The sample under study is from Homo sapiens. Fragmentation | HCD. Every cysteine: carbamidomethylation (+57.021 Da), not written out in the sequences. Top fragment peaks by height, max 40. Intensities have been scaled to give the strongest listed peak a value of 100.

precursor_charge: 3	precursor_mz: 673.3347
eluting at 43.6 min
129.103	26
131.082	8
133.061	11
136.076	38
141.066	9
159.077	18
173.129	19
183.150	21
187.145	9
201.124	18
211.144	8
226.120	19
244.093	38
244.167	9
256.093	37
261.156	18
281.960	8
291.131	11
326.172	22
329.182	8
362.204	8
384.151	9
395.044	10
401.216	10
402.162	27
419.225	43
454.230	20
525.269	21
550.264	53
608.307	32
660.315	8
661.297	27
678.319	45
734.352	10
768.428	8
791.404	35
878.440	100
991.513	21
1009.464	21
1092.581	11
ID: GTDQPLDQATISLQMGTNK
Estimated probability: 0.99
Modified residues: none
Elemental formula: C83H140N24O32S
Theoretical neutral mass: 2016.9786 Da
Intensity explained: 83%
Bond coverage: 11 of 18
Protein: Calponin-1 (CNN1, P51911)
Protein positions: 194-212
Organism: Homo sapiens
Residues the ladder does not order: G1-T2, D3-Q4, P5-A9, N18-K19
Peak annotations: 129.103 is y1-H2O, 131.082 is y2 2+, 141.066 is b2-H2O, 159.077 is b2, 173.129 is int. IS-CO, 183.150 is int. PL-CO, 201.124 is int. IS, 211.144 is int. PL, 226.120 is int. QP, 244.093 is int. DQ, 256.093 is b3-H2O, 261.156 is y2, 326.172 is int. PLD, 329.182 is int. SLQ, 362.204 is y3, 384.151 is b4-H2O, 401.216 is y4-H2O, 402.162 is b4, 419.225 is y4, 454.230 is int. DQPL, 525.269 is int. PLDQA, 550.264 is y5, 660.315 is y6-H2O, 661.297 is y6-NH3, 678.319 is y6, 791.404 is y7, 878.440 is y8, 991.513 is y9, 1009.464 is b10-H2O, 1092.581 is y10